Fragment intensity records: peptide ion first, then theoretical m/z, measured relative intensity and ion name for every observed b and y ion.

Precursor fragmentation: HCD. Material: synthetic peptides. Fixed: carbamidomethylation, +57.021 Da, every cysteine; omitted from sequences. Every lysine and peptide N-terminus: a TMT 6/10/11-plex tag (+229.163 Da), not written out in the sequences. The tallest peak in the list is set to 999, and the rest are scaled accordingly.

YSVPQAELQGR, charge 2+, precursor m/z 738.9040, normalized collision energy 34
Mz 175.119; rel 160; assignment y1,
Mz 232.140; rel 60; assignment y2,
Mz 360.199; rel 70; assignment y3,
Mz 393.234; rel 330; assignment b1,
Mz 473.283; rel 230; assignment y4,
Mz 480.266; rel 519; assignment b2,
Mz 579.334; rel 729; assignment b3,
Mz 673.363; rel 50; assignment y6,
Mz 801.421; rel 60; assignment y7,
Mz 804.445; rel 120; assignment b5,
Mz 875.482; rel 70; assignment b6,
Mz 898.474; rel 999; assignment y8,
Mz 997.543; rel 120; assignment y9,
Mz 1004.525; rel 250; assignment b7,
Mz 1084.575; rel 430; assignment y10,
Mz 1117.609; rel 120; assignment b8,
Mz 1302.689; rel 80; assignment b10

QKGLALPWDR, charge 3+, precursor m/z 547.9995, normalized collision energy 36
Mz 175.119; rel 999; assignment y1,
Mz 287.143; rel 30; assignment y4^2+,
Mz 290.146; rel 30; assignment y2,
Mz 358.229; rel 130; assignment b1,
Mz 386.758; rel 120; assignment b3^2+,
Mz 443.300; rel 280; assignment b4^2+,
Mz 476.225; rel 20; assignment y3,
Mz 478.818; rel 759; assignment b5^2+,
Mz 535.360; rel 979; assignment b6^2+,
Mz 573.278; rel 250; assignment y4,
Mz 583.887; rel 40; assignment b7^2+,
Mz 642.885; rel 170; assignment y9^2+,
Mz 676.926; rel 50; assignment b8^2+,
Mz 686.362; rel 70; assignment y5,
Mz 715.487; rel 10; assignment b2,
Mz 734.440; rel 480; assignment b9^2+,
Mz 757.399; rel 120; assignment y6,
Mz 772.508; rel 10; assignment b3,
Mz 870.483; rel 30; assignment y7,
Mz 885.592; rel 40; assignment b4,
Mz 927.505; rel 90; assignment y8,
Mz 956.629; rel 80; assignment b5,
Mz 1069.713; rel 90; assignment b6

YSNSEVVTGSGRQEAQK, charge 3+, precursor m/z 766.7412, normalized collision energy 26
Mz 376.276; rel 583; assignment y1,
Mz 393.234; rel 500; assignment b1,
Mz 480.266; rel 250; assignment b2,
Mz 504.334; rel 250; assignment y2,
Mz 575.371; rel 666; assignment y3,
Mz 594.308; rel 250; assignment b3,
Mz 595.328; rel 166; assignment y9^2+,
Mz 645.852; rel 166; assignment y10^2+,
Mz 681.341; rel 250; assignment b4,
Mz 695.386; rel 250; assignment y11^2+,
Mz 704.414; rel 333; assignment y4,
Mz 733.875; rel 333; assignment b12^2+,
Mz 744.920; rel 416; assignment y12^2+,
Mz 809.442; rel 166; assignment y13^2+,
Mz 810.383; rel 999; assignment b5,
Mz 832.473; rel 416; assignment y5,
Mz 852.958; rel 250; assignment y14^2+,
Mz 862.426; rel 333; assignment b14^2+,
Mz 897.945; rel 83; assignment b15^2+,
Mz 909.452; rel 833; assignment b6,
Mz 909.979; rel 333; assignment y15^2+,
Mz 953.495; rel 916; assignment y16^2+,
Mz 961.974; rel 250; assignment b16^2+,
Mz 1008.520; rel 500; assignment b7,
Mz 1109.568; rel 250; assignment b8,
Mz 1189.649; rel 83; assignment y9,
Mz 1290.696; rel 166; assignment y10,
Mz 1310.643; rel 83; assignment b11,
Mz 1389.765; rel 166; assignment y11